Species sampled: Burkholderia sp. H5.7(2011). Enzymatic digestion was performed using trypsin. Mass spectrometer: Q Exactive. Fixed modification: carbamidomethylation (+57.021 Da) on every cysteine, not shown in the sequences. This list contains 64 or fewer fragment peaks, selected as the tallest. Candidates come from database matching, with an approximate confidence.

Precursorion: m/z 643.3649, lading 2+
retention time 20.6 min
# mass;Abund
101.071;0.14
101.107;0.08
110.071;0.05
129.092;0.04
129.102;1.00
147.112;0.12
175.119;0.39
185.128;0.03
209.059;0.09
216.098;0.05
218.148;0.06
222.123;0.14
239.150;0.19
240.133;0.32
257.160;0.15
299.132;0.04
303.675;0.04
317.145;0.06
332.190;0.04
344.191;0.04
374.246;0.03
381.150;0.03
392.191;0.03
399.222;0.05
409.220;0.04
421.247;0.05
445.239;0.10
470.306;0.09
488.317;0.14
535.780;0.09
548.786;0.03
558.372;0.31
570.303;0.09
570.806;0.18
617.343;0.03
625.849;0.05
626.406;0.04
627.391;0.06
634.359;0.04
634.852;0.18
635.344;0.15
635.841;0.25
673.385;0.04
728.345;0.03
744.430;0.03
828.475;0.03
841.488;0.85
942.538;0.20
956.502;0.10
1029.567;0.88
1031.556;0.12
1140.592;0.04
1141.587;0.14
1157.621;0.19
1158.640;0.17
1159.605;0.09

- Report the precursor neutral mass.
  By the relation M = (m/z − 1.00728) × 2, M is 1284.715 Da.

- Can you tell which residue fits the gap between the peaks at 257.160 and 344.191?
  gap=87.031; residue=serine (S); residue mass=87.032

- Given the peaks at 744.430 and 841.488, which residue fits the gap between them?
  Observed difference: 97.058. Matching residue: proline (P). Residue mass: 97.053.

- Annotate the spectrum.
  101.071 Imm-Q
101.107 a1+
175.119 y1+
185.128 internal-IA
216.098 internal-QS
239.150 b2-H2O+
240.133 b2-NH3+
257.160 b2+
299.132 internal-QST-H2O
317.145 internal-QST
344.191 b3+
374.246 y3+
421.247 y8++
445.239 b4+
558.372 y5+
570.303 y11-H2O++
570.806 y11-NH3++
634.359 precursor-H2O++
634.852 precursor-NH3++
728.345 b7+
744.430 y7+
841.488 y8+
942.538 y9+
1029.567 y10+
1140.592 y11-NH3+
1157.621 y11+

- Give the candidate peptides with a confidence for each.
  {"KQSTPADIAAKR": 0.99}

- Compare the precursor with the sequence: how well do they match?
  Computed m/z 643.3648, giving +0.2 ppm error.